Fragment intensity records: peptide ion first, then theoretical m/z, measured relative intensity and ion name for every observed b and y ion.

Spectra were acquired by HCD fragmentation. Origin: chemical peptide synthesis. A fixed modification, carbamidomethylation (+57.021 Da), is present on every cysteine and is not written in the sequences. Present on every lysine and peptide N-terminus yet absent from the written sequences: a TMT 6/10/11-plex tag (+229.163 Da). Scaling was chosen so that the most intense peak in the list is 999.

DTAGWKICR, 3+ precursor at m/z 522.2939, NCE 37
MZ 175.119, height 500, annotation y1
MZ 335.150, height 70, annotation y2
MZ 345.197, height 260, annotation b1
MZ 403.249, height 30, annotation y4(2+)
MZ 446.245, height 130, annotation b2
MZ 448.234, height 70, annotation y3
MZ 496.289, height 40, annotation y5(2+)
MZ 517.282, height 120, annotation b3
MZ 524.800, height 100, annotation y6(2+)
MZ 559.324, height 999, annotation b6(2+)
MZ 560.318, height 180, annotation y7(2+)
MZ 574.303, height 240, annotation b4
MZ 610.842, height 589, annotation y8(2+)
MZ 615.866, height 330, annotation b7(2+)
MZ 695.881, height 290, annotation b8(2+)
MZ 760.383, height 90, annotation b5
MZ 805.492, height 30, annotation y4
MZ 1048.592, height 30, annotation y6

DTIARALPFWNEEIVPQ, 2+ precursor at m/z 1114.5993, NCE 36
MZ 147.076, height 170, annotation y1
MZ 244.129, height 709, annotation y2
MZ 343.198, height 40, annotation y3
MZ 345.197, height 60, annotation b1
MZ 446.245, height 20, annotation b2
MZ 534.324, height 20, annotation b8(2+)
MZ 559.329, height 20, annotation b3
MZ 607.858, height 40, annotation b9(2+)
MZ 630.366, height 10, annotation b4
MZ 700.898, height 60, annotation b10(2+)
MZ 757.919, height 120, annotation b11(2+)
MZ 786.467, height 30, annotation b5
MZ 822.441, height 360, annotation b12(2+)
MZ 857.504, height 20, annotation b6
MZ 886.962, height 999, annotation b13(2+)
MZ 943.504, height 190, annotation b14(2+)
MZ 970.588, height 80, annotation b7
MZ 993.038, height 30, annotation b15(2+)
MZ 1214.709, height 20, annotation b9
MZ 1400.789, height 10, annotation b10
MZ 1772.917, height 30, annotation b13

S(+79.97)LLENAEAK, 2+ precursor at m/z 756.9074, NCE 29
MZ 376.276, height 629, annotation y1
MZ 397.169, height 749, annotation b1
MZ 447.313, height 999, annotation y2
MZ 510.253, height 90, annotation b2
MZ 576.355, height 390, annotation y3
MZ 623.337, height 470, annotation b3
MZ 647.393, height 519, annotation y4
MZ 752.379, height 430, annotation b4
MZ 761.435, height 869, annotation y5
MZ 866.422, height 160, annotation b5
MZ 890.478, height 609, annotation y6
MZ 937.459, height 90, annotation b6
MZ 1003.562, height 460, annotation y7
MZ 1066.502, height 130, annotation b7
MZ 1116.646, height 440, annotation y8
MZ 1137.539, height 70, annotation b8

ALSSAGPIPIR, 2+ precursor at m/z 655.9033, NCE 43
MZ 175.119, height 999, annotation y1
MZ 288.203, height 30, annotation y2
MZ 301.207, height 769, annotation b1
MZ 385.256, height 390, annotation y3
MZ 414.291, height 310, annotation b2
MZ 498.340, height 10, annotation y4
MZ 501.323, height 210, annotation b3
MZ 588.355, height 290, annotation b4
MZ 595.393, height 70, annotation y5
MZ 652.414, height 100, annotation y6
MZ 659.393, height 220, annotation b5
MZ 716.414, height 779, annotation b6
MZ 723.451, height 80, annotation y7
MZ 810.483, height 80, annotation y8
MZ 813.467, height 60, annotation b7
MZ 897.515, height 140, annotation y9
MZ 926.551, height 100, annotation b8
MZ 1010.599, height 90, annotation y10

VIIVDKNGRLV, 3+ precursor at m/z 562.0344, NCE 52
MZ 118.086, height 50, annotation y1
MZ 231.170, height 240, annotation y2
MZ 329.239, height 999, annotation b1
MZ 442.323, height 779, annotation b2
MZ 444.293, height 60, annotation y4
MZ 458.301, height 80, annotation y6(2+)
MZ 555.407, height 330, annotation b3
MZ 558.336, height 70, annotation y5
MZ 563.884, height 40, annotation b6(2+)
MZ 620.905, height 30, annotation b7(2+)
MZ 649.416, height 40, annotation b8(2+)
MZ 654.475, height 70, annotation b4
MZ 769.502, height 120, annotation b5
MZ 915.594, height 30, annotation y6
MZ 1129.689, height 30, annotation y8

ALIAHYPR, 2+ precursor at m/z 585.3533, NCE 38
MZ 175.119, height 160, annotation y1
MZ 272.172, height 340, annotation y2
MZ 301.207, height 320, annotation b1
MZ 368.239, height 440, annotation b5(2+)
MZ 414.291, height 360, annotation b2
MZ 435.235, height 90, annotation y3
MZ 449.771, height 130, annotation b6(2+)
MZ 527.375, height 370, annotation b3
MZ 572.294, height 80, annotation y4
MZ 598.413, height 999, annotation b4
MZ 643.331, height 210, annotation y5
MZ 735.471, height 500, annotation b5
MZ 756.415, height 180, annotation y6
MZ 869.499, height 230, annotation y7
MZ 898.535, height 200, annotation b6

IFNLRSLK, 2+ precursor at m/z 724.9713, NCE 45
MZ 343.254, height 999, annotation b1
MZ 366.750, height 60, annotation y4(2+)
MZ 376.276, height 899, annotation y1
MZ 490.323, height 549, annotation b2
MZ 576.392, height 539, annotation y3
MZ 604.366, height 779, annotation b3
MZ 717.450, height 370, annotation b4
MZ 845.577, height 110, annotation y5
MZ 873.551, height 150, annotation b5
MZ 1073.667, height 80, annotation b7
MZ 1106.688, height 160, annotation y7